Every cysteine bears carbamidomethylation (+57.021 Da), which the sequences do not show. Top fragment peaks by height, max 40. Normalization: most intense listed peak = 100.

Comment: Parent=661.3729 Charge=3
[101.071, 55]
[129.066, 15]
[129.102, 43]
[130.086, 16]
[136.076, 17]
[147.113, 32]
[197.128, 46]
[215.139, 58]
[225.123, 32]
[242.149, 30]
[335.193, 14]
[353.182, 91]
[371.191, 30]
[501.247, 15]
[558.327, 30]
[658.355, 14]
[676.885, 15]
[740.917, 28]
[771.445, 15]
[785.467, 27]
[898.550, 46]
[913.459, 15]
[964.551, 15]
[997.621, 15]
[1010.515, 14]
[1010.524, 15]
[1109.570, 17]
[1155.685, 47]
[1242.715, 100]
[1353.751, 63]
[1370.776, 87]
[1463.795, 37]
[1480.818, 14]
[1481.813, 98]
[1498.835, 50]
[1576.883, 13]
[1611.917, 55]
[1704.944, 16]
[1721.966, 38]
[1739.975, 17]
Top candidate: E(me)VQLQQSGTVLARPGASVK
ID confidence: 90%
Molecular formula: C85H148N26O28
Monoisotopic mass: 1981.0956 Da
Precursor error: +0.6 ppm
Explained intensity: 81%
Bonds covered: 11 of 18
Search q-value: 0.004
Protein: Immunoglobulin heavy variable V1-5 (Ighv1-5, A0A0A6YWG2)
Position in protein: 20-38
Taxon: Mus musculus
Observed mass: 1981.097 Da
Labelled peaks: 101.071 immonium Q; 129.066 GA internal; 129.102 y1-H2O; 130.086 y1-NH3; 147.113 y1; 215.139 a2; 225.123 b2-H2O; 242.149 QL internal; 353.182 b3-H2O; 371.191 b3; 558.327 y6; 676.885 y14-H2O++; 740.917 y15-H2O++; 785.467 y8; 898.550 y9; 997.621 y10; 1155.685 y12; 1242.715 y13; 1353.751 y14-NH3; 1370.776 y14; 1480.818 y15-H2O; 1481.813 y15-NH3; 1498.835 y15; 1611.917 y16; 1721.966 y17-H2O; 1739.975 y17

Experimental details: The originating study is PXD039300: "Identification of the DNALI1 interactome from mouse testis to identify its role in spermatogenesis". In terms of species, the sample is from Mus musculus. Sample conditions: material: testis; genotype: wild type; treatment: anti-DNALI1 immunoprecipitation; extract: anti-DNALI1 immunoprecipitate; method: Orbitrap Fusion HCD DDA. Proteins were subjected to digestion with trypsin. Fragment m/z values are singly charged equivalents where a charge could be assigned, and as recorded otherwise.